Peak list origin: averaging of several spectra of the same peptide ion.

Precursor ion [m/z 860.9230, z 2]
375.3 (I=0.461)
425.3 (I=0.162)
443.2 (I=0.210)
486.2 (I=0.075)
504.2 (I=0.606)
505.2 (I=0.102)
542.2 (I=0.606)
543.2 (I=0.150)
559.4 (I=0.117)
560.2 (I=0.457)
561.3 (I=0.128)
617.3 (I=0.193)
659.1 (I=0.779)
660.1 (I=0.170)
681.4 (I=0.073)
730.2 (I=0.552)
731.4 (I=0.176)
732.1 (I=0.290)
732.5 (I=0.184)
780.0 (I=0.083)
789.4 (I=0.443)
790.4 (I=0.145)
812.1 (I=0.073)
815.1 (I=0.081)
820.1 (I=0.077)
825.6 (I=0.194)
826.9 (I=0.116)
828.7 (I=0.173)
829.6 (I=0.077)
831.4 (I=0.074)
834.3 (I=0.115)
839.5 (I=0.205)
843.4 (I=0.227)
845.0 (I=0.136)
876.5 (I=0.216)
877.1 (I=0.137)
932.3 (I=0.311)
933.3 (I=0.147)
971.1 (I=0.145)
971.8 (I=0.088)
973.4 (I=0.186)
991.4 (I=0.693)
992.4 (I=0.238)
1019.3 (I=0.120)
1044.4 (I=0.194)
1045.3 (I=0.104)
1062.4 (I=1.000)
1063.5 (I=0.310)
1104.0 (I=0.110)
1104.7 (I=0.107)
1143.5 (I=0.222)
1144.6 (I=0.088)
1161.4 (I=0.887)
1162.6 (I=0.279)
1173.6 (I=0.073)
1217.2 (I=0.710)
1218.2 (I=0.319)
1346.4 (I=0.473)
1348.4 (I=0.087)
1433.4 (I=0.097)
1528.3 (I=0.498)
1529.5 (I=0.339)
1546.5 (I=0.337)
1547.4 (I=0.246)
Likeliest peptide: Q[Gln->pyro-Glu]FTTVVADSGDIESIR
How sure: 99%
Mods: cyclisation to pyroglutamate on Q1
Elemental formula: C74H117N19O28
Bond coverage: 11 of 15
Protein: Transaldolase A (talA, P0A867)
Protein positions: 9-24
Taxon: Escherichia coli
Order not fixed by the main ion series: Q1-T3, T4-V5, G10-D11
Ion assignments:
  375.3 y3
  443.2 b4-H2O
  486.2 y4-H2O
  504.2 y4
  505.2 y4 M+1
  542.2 b5-H2O
  560.2 b5
  561.3 b5 M+1
  617.3 y5
  659.1 b6
  660.1 b6 M+1
  681.4 y13(2+)
  730.2 b7
  732.1 y6 or y14(2+)
  789.4 y7
  790.4 y7 M+1
  876.5 y8
  932.3 b9
  933.3 b9 M+1
  973.4 y9-H2O
  991.4 y9
  992.4 y9 M+1
  1044.4 y10-H2O
  1045.3 y10-H2O M+1
  1062.4 y10
  1063.5 y10 M+1
  1143.5 y11-H2O
  1144.6 y11-H2O M+1
  1161.4 y11
  1162.6 y11 M+1
  1217.2 b12
  1218.2 b12 M+1
  1346.4 b13
  1433.4 b14
  1546.5 b15
  1547.4 b15 M+1

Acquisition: In terms of species, the sample is from Escherichia coli. MS/MS fragmentation: CID. MS2 resolution: low (0.5 m/z tolerance).